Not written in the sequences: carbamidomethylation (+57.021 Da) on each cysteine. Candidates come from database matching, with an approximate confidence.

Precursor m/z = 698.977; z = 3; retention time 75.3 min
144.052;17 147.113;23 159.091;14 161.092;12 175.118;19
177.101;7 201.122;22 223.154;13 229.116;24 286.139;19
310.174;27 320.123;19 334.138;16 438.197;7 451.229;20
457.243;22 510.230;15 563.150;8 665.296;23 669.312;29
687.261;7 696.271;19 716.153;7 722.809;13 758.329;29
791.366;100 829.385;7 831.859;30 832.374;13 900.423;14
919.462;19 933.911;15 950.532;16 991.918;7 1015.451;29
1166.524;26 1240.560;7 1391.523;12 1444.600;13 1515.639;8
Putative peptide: IDGFFADYSCKPQDFER [0.99]
Modifications: only the fixed ones; Elemental formula: C94H131N23O30S; Theoretical neutral mass: 2093.9153 Da; Matched intensity: 56%; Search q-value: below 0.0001; Protein match: E4 ubiquitin-protein ligase UFD2 (UFD2, P54860); Taxon: Saccharomyces cerevisiae; Order not fixed by the main ion series: I1-D2, S9-C10, P12-D14, F15-E16
Peak assignments: 175.118 y1 | 201.122 a2 | 229.116 b2 | 286.139 b3 | 320.123 internal DGF | 334.138 internal FAD | 451.229 y3 | 665.296 y10^2+ | 722.809 y11^2+ | 758.329 y12^2+ | 791.366 y6 | 831.859 y13^2+ | 919.462 y7 | 933.911 y15^2+ | 1166.524 y9 | 1444.600 y11 | 1515.639 y12

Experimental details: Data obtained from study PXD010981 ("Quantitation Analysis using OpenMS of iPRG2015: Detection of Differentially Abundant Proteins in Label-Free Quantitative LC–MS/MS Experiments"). Taxonomy: Saccharomyces cerevisiae. Experimental condition: strain: S288c (ATCC 204508); material: tryptic digest of whole cells with spiked-in protein digests; spike-in mixture: sample 1. Digestion of the proteins employed trypsin. Fragmentation: HCD; instrument: Q Exactive.